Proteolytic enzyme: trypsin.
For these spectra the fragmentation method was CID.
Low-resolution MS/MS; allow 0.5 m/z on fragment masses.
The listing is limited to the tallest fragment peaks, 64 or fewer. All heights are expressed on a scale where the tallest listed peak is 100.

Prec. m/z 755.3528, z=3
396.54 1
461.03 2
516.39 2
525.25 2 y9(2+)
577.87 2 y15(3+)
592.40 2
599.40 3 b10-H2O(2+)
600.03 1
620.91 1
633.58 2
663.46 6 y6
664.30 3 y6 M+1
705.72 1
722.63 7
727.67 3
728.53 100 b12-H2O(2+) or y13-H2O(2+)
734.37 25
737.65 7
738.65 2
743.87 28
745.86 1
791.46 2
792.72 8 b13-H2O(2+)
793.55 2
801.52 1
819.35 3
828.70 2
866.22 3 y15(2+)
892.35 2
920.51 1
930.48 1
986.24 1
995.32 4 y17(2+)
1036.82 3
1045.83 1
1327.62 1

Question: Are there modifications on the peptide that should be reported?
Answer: Yes. On the peptide: oxidation on M16.

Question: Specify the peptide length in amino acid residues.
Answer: Length: 19 residues.

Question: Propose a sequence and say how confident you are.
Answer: QFEETRHASEEEKAQM[Oxidation]AAR
Match confidence: 0.99

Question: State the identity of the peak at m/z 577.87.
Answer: Ion y15(3+) is the peak at m/z 577.87: the last 15 residues (TRHASEEEKAQMAAR), charge 3+.

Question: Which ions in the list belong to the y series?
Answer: y6, y9, y15 and y17.